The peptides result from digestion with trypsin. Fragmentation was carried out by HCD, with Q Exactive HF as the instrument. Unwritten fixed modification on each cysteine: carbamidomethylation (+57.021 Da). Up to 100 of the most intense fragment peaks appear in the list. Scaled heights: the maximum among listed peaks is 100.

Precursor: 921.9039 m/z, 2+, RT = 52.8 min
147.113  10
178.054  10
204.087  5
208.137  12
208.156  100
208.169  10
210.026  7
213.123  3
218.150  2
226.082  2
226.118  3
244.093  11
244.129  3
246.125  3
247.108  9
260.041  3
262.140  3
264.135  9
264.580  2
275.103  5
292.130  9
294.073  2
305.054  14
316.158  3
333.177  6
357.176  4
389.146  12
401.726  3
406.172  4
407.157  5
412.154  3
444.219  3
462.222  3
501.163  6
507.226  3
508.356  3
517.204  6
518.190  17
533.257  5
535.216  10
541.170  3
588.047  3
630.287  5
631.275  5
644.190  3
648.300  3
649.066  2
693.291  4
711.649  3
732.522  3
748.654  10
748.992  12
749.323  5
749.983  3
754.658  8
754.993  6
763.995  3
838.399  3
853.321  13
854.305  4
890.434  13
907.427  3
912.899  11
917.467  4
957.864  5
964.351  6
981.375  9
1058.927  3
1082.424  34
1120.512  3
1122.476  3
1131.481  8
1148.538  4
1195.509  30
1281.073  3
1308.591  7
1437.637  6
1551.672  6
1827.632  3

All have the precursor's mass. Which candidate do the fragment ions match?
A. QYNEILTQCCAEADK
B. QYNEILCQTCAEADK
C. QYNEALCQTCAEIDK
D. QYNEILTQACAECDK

Answer A: QYNEILTQCCAEADK. Counting the matched b and y ions gives 17 for A, 15 for B, 8 for C and 13 for D.

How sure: 99%
Interpreted peaks:
y1 147.113
y2 262.140
y3 333.177
y4 462.222
y5 533.257
y6 693.291
y7 853.321
y8 981.375
y9 1082.424
y10 1195.509
y11 1308.591
y12 1437.637
y13 1551.672
b2 292.130
b3 406.172
b4 535.216
b5 648.300
y2-H2O 244.129
y8-NH3 964.351
b2-NH3 275.103
b3-NH3 389.146
b4-H2O 517.204
b4-NH3 518.190
b5-H2O 630.287
b5-NH3 631.275
a2 264.135
parent-H2O(2+) 912.899
int. NE-H2O 226.082
int. NE 244.093
int. NEI 357.176
int. YNE 407.157